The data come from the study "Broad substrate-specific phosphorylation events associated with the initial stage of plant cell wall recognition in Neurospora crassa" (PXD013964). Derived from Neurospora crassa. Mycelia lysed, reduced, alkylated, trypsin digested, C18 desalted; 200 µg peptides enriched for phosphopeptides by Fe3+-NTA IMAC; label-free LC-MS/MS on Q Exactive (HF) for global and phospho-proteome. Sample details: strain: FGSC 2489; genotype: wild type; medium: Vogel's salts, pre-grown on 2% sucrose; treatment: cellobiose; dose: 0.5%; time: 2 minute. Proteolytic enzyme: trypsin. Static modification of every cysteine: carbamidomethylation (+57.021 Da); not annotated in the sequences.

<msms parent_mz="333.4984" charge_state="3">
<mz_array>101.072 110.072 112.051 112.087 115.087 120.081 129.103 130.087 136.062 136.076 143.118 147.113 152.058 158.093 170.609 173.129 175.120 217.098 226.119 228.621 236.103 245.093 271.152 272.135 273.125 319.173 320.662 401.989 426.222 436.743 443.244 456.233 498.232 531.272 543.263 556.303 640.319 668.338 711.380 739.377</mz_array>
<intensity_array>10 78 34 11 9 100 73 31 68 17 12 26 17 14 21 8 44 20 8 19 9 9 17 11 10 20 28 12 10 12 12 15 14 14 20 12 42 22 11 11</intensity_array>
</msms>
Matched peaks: 120.081 = immonium F, 110.072 = immonium H, 175.120 = y1, 640.319 = y6, 320.662 = y6++, 543.263 = b5, 319.173 = y3, 228.621 = y4++, 456.233 = b4, 158.093 = y1-NH3, 112.087 = immonium R-NH3, 272.135 = y5++, 245.093 = b2-NH3
Top candidate: FNPPSHGSR
Reliability: 0.99
Monoisotopic mass: 997.4730 Da
Error: +0.4 ppm
From protein: Uncharacterized protein (NCU01807, Q1K541)
Position in protein: 58-66
Organism: Neurospora crassa
Neutral mass: 997.473 Da
Order not shown by the fragments: F1-P3, G7-S8